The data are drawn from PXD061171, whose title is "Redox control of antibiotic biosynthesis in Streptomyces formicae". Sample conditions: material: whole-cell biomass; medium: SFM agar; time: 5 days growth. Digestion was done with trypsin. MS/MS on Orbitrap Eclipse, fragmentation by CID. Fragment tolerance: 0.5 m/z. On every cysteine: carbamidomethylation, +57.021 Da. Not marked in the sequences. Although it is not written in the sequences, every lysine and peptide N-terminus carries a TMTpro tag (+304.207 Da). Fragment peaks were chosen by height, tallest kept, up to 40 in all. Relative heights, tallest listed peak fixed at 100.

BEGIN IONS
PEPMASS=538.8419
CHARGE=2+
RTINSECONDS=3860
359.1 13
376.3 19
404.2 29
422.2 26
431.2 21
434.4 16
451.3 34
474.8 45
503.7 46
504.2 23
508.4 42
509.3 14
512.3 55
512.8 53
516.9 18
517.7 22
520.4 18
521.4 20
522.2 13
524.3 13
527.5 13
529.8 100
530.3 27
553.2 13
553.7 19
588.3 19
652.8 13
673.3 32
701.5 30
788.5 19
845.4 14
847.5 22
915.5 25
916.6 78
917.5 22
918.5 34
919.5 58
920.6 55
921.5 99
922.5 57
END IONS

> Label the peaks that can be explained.
- prec-H2O++, 529.8
- y7, 673.3
- b4, 701.5
- b1, 404.2
- y4 or a1, 376.3
- b3, 588.3
- b5, 788.5
- b6, 845.4
- y4-NH3, 359.1

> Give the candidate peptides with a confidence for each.
VALLSGGR (99%)

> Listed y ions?
y7.

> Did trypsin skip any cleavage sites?
Zero missed sites.

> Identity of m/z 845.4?
The ion b6 accounts for m/z 845.4: the first 6 residues (VALLSG), charge 1+.

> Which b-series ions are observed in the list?
b1, b3, b4, b5 and b6.